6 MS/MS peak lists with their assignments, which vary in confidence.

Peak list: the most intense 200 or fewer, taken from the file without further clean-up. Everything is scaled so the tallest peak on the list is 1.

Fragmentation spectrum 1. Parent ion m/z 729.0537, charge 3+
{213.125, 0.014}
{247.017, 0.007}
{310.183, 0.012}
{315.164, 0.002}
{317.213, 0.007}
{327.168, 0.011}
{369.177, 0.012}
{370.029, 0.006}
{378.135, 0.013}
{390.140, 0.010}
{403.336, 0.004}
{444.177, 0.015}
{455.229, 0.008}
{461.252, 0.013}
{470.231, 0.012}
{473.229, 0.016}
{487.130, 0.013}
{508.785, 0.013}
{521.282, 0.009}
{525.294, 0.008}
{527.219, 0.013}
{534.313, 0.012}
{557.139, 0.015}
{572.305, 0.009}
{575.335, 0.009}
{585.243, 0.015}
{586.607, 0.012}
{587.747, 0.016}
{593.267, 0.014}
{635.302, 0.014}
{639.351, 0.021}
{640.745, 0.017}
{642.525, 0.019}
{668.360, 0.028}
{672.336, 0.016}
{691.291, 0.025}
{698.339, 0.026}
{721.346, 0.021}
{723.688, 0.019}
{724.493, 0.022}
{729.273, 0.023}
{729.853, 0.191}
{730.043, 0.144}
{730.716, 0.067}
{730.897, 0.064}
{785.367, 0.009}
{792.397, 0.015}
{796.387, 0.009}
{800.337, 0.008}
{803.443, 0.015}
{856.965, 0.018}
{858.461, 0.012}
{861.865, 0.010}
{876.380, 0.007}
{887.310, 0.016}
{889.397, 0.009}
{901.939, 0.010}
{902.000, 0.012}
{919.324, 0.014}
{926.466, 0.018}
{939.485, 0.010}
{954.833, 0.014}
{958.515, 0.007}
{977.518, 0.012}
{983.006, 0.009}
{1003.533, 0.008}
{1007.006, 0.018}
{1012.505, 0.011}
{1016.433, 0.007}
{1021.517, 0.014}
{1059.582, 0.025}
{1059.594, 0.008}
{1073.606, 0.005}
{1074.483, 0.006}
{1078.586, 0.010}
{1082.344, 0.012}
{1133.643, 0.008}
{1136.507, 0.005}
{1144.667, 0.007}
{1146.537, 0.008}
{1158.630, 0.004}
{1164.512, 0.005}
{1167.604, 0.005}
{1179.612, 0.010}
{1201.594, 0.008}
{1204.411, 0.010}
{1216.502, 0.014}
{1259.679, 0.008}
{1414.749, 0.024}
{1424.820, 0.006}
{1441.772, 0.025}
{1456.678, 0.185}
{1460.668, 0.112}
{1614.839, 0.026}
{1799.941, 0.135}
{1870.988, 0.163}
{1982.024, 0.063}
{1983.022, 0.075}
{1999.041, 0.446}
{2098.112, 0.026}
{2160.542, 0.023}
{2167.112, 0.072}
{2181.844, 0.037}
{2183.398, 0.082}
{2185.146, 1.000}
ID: none found

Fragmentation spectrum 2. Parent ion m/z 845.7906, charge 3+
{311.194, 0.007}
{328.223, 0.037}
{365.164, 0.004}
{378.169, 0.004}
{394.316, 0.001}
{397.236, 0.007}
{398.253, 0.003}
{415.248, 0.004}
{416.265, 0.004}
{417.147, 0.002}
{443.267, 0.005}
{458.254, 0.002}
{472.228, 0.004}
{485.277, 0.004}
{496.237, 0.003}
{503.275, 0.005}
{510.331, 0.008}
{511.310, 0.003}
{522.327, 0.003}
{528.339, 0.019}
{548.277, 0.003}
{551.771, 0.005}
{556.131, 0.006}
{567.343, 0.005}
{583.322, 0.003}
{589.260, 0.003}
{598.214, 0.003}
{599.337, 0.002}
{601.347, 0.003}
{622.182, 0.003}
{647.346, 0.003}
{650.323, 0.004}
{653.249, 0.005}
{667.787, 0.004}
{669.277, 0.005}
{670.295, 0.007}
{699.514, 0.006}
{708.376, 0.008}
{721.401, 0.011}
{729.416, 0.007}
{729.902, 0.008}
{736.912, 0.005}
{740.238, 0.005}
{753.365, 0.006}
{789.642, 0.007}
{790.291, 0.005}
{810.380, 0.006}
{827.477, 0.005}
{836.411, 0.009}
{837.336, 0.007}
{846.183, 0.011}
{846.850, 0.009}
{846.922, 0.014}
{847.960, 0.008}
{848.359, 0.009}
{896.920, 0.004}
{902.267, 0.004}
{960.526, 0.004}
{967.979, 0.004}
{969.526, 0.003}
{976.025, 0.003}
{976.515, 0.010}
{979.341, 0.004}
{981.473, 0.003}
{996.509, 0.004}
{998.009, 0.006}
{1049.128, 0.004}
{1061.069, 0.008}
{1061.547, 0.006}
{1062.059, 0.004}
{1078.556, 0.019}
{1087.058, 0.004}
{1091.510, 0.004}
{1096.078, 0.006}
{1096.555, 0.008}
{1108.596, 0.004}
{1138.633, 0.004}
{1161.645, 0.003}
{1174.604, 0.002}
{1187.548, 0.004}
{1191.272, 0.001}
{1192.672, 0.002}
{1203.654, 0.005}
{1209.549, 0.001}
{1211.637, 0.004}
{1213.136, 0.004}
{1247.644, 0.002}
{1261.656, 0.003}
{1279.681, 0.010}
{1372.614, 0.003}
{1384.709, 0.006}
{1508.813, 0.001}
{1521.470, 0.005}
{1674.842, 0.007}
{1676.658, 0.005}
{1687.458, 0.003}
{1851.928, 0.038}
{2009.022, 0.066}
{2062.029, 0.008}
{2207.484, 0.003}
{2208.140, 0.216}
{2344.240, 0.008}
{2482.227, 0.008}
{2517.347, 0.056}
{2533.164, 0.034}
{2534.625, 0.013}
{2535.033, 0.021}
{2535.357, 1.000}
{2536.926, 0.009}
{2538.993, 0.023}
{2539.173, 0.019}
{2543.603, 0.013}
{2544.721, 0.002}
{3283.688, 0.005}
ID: LK(+86.04)SLGVSTTFHSLPNLNHELNK [0.40]
Fragment assignments: 311.194 b2-NH3+, 328.223 b2+, 485.277 y4-H2O+, 503.275 y4+, 510.331 b4-H2O+, 511.310 b4-NH3+, 528.339 b4+, 567.343 b5-H2O+, 708.376 y12++, 1061.069 y19++, 1061.547 y9-NH3+, 1078.556 y9+, 1211.637 y21++, 1261.656 y11-NH3+, 1851.928 y16+, 2208.140 y20+, 2535.357 p+

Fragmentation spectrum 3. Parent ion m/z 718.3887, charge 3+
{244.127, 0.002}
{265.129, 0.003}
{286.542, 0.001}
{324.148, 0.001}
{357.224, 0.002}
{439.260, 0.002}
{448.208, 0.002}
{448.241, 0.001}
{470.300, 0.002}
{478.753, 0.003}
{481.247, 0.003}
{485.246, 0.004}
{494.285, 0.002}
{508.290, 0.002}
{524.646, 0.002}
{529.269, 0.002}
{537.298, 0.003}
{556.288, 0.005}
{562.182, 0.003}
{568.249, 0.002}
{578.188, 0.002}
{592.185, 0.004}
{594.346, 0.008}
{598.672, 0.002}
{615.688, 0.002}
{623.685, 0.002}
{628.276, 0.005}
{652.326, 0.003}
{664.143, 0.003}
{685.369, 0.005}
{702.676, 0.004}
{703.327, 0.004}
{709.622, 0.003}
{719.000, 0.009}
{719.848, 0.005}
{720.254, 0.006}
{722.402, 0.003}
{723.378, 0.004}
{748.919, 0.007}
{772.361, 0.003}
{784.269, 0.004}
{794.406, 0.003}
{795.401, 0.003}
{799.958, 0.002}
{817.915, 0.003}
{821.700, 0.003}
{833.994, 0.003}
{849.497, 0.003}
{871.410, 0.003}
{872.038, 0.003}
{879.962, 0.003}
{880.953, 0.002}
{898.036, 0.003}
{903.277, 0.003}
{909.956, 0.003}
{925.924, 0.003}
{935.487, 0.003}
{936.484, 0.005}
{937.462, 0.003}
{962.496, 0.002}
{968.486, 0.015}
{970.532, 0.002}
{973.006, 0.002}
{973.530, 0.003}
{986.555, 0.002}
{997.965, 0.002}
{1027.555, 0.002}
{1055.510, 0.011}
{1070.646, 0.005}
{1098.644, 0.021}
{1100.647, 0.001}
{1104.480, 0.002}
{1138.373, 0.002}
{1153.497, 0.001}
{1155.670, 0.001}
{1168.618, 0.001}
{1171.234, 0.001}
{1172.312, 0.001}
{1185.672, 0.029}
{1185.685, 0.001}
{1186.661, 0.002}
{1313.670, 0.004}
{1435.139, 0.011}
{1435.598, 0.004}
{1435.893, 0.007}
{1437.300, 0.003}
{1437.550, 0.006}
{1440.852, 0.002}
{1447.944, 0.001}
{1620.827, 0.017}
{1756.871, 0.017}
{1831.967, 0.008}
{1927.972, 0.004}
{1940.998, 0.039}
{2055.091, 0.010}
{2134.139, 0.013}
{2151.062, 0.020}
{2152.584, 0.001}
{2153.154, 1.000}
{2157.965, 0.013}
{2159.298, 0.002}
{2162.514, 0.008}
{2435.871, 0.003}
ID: VLAIHK(+58.01)QHLSPVDTAYFR [0.35]
Fragment assignments: 485.246 y3+, 556.288 y4+, 685.369 y17+++, 748.919 b13++, 772.361 y6+, 935.487 y15++, 962.496 y16-NH3++, 968.486 y8+, 1027.555 y17++, 1055.510 y9+, 1070.646 a9+, 1098.644 b9+, 1168.618 y10+, 1185.672 b10+, 1756.871 y14+, 1831.967 b16+, 1940.998 y16+, 2153.154 p+

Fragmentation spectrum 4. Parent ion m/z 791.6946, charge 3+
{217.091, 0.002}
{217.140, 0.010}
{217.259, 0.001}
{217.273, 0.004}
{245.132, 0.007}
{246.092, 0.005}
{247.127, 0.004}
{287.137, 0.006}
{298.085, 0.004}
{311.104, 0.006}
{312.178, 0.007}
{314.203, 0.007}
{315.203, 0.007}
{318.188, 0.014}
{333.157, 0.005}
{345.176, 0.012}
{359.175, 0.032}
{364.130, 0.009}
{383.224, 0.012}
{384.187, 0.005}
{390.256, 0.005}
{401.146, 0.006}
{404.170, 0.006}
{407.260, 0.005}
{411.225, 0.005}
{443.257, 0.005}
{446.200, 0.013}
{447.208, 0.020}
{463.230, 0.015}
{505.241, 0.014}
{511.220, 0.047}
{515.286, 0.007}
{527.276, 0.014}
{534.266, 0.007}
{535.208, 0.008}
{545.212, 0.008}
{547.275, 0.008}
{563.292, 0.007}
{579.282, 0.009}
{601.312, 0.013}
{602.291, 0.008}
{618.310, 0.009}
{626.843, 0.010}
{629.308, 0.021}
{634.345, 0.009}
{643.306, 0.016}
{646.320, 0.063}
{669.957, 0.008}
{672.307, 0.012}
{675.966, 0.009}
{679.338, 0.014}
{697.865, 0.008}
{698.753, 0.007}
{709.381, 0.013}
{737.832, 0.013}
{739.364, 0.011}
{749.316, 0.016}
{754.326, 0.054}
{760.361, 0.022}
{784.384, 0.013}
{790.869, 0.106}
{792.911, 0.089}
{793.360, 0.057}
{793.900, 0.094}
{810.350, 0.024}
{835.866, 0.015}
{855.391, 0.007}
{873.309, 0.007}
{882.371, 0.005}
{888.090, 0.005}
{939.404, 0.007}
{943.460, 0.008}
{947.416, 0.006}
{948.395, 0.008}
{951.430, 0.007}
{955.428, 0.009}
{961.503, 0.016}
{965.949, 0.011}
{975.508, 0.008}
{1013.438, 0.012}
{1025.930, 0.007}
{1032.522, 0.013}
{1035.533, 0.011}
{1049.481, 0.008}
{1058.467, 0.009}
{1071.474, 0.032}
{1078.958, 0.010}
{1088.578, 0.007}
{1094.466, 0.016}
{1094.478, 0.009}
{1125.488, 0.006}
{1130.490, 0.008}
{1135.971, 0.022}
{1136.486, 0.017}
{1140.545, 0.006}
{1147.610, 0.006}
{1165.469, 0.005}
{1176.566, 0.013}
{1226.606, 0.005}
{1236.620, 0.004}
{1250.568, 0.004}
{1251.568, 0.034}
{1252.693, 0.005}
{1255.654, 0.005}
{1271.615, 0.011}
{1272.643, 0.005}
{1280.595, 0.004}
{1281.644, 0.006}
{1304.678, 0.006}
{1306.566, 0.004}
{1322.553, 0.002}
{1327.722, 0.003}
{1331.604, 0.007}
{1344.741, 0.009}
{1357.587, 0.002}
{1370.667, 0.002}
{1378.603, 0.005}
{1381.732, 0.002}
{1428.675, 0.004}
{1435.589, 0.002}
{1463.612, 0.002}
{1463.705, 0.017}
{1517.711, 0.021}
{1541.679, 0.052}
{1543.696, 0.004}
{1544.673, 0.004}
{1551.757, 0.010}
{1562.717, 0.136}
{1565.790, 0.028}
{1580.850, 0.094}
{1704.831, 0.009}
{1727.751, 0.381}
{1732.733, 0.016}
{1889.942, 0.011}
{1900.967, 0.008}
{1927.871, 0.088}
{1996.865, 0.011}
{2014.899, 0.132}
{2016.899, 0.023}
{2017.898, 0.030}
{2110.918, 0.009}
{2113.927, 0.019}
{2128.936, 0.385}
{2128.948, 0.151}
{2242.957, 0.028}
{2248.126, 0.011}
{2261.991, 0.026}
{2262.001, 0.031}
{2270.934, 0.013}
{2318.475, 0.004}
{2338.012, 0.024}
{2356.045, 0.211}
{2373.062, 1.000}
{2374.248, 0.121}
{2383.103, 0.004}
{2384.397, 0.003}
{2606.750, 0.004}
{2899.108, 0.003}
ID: LMNSK(+72.02)GEYQGVFHC(+57.02)AMETAK [0.40]
Fragment assignments: 217.140 a2+, 245.132 b2+, 345.176 internal-SK(+72.02)G, 359.175 b3+, 446.200 b4+, 579.282 y5+, 629.308 b5-NH3+, 646.320 b5+, 672.307 y17+++, 810.350 y7+, 835.866 y14++, 947.416 y8+, 955.428 y16-H2O++, 1094.466 y9+, 1130.490 y19++, 1250.568 y11+, 1378.603 y12+, 1541.679 y13+, 1727.751 y15+, 1927.871 y16+, 1996.865 y17-H2O+, 2014.899 y17+, 2110.918 y18-H2O+, 2128.948 y18+, 2242.957 y19-NH3+, 2373.062 p+

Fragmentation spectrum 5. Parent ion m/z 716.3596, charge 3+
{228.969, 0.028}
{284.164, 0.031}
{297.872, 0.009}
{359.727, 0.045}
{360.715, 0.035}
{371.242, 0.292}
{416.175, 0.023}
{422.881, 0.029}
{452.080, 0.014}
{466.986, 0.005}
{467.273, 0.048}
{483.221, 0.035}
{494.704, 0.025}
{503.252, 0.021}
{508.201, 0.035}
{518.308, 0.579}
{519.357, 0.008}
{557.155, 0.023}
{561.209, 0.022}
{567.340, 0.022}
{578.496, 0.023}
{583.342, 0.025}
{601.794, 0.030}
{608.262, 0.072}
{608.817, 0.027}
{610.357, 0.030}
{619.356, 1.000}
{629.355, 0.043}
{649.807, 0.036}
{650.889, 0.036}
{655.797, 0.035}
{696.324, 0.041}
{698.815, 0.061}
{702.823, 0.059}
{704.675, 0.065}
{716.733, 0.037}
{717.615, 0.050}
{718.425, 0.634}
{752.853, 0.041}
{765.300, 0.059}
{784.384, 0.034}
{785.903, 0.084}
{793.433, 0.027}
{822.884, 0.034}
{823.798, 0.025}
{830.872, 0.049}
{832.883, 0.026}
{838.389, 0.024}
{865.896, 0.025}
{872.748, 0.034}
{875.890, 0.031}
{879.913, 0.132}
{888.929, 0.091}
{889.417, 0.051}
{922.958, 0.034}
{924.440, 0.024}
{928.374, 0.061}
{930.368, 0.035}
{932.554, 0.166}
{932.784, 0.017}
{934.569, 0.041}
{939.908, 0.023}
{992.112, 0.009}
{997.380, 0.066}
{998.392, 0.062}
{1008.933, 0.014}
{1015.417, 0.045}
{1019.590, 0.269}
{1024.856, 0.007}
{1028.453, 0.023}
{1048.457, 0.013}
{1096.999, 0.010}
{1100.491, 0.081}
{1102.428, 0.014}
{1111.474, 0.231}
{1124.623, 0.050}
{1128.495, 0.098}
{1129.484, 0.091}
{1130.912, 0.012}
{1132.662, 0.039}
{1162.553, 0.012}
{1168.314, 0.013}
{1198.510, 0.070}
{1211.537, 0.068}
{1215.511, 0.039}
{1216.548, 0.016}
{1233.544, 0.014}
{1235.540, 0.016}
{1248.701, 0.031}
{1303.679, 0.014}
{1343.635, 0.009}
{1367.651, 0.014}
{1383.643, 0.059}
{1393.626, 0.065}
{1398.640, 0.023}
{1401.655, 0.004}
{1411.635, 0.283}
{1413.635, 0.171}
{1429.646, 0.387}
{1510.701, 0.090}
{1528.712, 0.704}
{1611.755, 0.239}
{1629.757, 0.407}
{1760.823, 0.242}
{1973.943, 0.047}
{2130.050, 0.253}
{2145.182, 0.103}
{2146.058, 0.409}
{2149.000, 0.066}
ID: FHMYEGYSLSK(+86.04)VTFPVR [0.90]
PTMs: hydroxyisobutyrylation on K11
Monoisotopic mass: 2146.0557 Da
Precursor error: +0.6 ppm
Matched intensity: 61%
Cleavages seen: 10 of 16
Fragment assignments: 371.242 y3+, 416.175 b3+, 508.201 b8++, 518.308 y4+, 561.209 internal-HMYE, 608.262 b10++, 610.357 y10++, 619.356 y5+, 718.425 y6+, 765.300 b6+, 879.913 b14-H2O++, 888.929 b14++, 922.958 y15-H2O++, 928.374 b7+, 932.554 y7+, 997.380 b8-H2O+, 998.392 b8-H2O+ 13C, 1019.590 y8+, 1100.491 a9+, 1128.495 b9+, 1132.662 y9+, 1215.511 b10+, 1401.655 a11+, 1411.635 b11-H2O+, 1429.646 b11+, 1510.701 b12-H2O+, 1528.712 b12+, 1611.755 b13-H2O+, 1629.757 b13+

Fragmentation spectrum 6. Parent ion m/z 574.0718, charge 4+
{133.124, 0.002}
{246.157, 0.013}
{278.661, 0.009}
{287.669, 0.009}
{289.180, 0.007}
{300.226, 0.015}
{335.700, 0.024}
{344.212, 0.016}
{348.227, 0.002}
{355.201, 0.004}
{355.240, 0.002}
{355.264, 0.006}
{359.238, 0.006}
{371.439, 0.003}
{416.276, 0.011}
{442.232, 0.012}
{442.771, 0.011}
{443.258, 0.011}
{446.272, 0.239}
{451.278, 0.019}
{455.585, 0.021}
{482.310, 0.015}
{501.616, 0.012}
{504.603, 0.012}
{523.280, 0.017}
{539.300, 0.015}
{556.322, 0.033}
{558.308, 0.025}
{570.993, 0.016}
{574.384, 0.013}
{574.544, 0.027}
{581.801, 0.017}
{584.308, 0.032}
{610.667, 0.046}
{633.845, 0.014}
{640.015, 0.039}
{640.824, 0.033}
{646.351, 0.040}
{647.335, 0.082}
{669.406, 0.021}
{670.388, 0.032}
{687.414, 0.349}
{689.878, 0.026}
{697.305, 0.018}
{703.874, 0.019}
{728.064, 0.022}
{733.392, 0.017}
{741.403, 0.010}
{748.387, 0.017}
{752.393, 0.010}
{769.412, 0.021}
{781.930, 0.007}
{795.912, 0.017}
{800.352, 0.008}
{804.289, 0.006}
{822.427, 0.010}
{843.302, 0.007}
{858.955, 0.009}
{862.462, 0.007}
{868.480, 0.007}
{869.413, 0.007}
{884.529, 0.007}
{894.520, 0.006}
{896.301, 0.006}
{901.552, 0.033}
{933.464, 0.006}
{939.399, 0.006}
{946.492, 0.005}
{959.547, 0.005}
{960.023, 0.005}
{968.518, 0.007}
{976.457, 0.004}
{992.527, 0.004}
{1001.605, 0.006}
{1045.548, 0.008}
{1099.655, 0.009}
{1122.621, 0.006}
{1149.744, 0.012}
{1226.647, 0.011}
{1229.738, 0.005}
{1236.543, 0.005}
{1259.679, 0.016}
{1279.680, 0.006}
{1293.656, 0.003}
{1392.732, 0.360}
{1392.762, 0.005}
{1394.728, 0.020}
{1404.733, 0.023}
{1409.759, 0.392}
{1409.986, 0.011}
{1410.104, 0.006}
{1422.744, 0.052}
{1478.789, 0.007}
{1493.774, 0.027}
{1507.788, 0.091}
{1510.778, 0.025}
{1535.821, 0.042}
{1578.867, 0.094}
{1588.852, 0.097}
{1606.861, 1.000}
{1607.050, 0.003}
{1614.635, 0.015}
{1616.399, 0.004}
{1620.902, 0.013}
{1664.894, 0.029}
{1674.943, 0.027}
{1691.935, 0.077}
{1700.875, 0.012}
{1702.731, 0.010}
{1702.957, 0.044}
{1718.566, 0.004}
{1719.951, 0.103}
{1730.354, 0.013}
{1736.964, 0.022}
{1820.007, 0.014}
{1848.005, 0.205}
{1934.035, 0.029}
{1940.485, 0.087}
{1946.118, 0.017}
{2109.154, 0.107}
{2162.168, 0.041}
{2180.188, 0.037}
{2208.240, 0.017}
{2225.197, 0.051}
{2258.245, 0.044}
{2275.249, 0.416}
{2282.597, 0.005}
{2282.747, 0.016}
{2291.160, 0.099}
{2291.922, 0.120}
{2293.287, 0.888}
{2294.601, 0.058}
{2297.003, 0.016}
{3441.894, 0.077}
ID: LAYLHSHKDEVVK(+86.04)IQSLAR [0.90]
PTMs: hydroxyisobutyrylation on K13
Monoisotopic mass: 2292.2590 Da
Precursor error: -0.4 ppm
Matched intensity: 57%
Cleavages seen: 10 of 18
Fragment assignments: 246.157 y2+, 278.661 y5-H2O++, 287.669 y5++, 335.700 y6-NH3++, 344.212 y6++, 359.238 y3+, 446.272 y4+, 451.278 y7++, 556.322 y5-H2O+, 647.335 b11++, 669.406 y6-H2O+, 670.388 y6-NH3+, 687.414 y6+, 822.427 b7+, 884.529 y7-NH3+, 901.552 y7+, 1293.656 b11+, 1392.732 b12+, 1578.867 a13+, 1588.852 b13-H2O+, 1606.861 b13+, 1719.951 b14+, 1820.007 a15+, 1848.005 b15+, 2109.154 y17+, 2162.168 y18-H2O+, 2180.188 y18+, 2293.287 p+

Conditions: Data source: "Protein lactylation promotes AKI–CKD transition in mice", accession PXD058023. Origin (species): Mus musculus. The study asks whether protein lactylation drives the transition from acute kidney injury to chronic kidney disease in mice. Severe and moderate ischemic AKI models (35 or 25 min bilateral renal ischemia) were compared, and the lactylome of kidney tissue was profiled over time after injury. Proteins were subjected to digestion with trypsin. The instrument was timsTOF Pro. Fragment m/z values are singly charged equivalents where a charge could be assigned, and as recorded otherwise.